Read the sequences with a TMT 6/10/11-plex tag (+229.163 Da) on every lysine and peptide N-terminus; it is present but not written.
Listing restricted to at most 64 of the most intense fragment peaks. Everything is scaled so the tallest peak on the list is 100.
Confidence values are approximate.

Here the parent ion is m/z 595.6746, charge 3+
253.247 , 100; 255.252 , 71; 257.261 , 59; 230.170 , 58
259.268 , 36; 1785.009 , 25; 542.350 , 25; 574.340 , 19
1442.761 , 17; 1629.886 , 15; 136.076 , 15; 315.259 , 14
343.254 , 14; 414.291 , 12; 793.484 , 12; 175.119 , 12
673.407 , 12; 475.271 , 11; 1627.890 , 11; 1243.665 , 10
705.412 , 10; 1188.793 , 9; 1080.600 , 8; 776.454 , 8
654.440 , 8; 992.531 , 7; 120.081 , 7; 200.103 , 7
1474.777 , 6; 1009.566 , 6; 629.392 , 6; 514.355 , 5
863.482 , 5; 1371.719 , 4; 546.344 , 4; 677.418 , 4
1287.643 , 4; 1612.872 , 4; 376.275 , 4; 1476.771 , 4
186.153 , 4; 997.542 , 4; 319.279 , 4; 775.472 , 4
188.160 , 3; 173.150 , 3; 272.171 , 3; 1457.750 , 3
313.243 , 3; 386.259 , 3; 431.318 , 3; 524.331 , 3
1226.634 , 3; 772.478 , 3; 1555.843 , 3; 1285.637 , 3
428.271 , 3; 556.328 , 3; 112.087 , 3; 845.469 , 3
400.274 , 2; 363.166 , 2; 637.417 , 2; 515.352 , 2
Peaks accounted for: 112.087 (Imm-R-NH3), 120.081 (Imm-F), 136.076 (Imm-Y), 175.119 (y(1)), 230.170 (cleaved tag), 315.259 (a(1)), 343.254 (b(1)), 363.166 (internal AQY), 414.291 (b(2)), 514.355 (a(3)), 515.352 (y(2)-NH3), 542.350 (b(3)), 629.392 (y(3)-NH3), 677.418 (a(4)), 705.412 (b(4)), 776.454 (b(5)), 793.484 (y(4)), 845.469 (b(6)-H2O), 863.482 (b(6)), 992.531 (b(7)), 1009.566 (y(6)), 1080.600 (y(7)), 1226.634 (y(8)-NH3), 1243.665 (y(8)), 1371.719 (y(9)), 1442.761 (y(10)), 1785.009 (parent)
Best match: IAQYASEFNKR
Estimated probability: 99%
Alternative assignments: nothing close
Elemental formula: C75[13C]8H131N19[15N]2O22 | Explained intensity: 40% | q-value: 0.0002 | Organism: Pisum sativum | Observed mass: 1784.002 Da | Stretches of unproven order: F8-K10

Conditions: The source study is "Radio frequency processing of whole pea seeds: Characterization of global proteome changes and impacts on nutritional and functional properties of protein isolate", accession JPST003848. The sample under study is from Lathyrus oleraceus subsp. oleraceus. The sample: material: seed protein isolate. Proteolysis was carried out with trypsin. Data were collected on Q Exactive.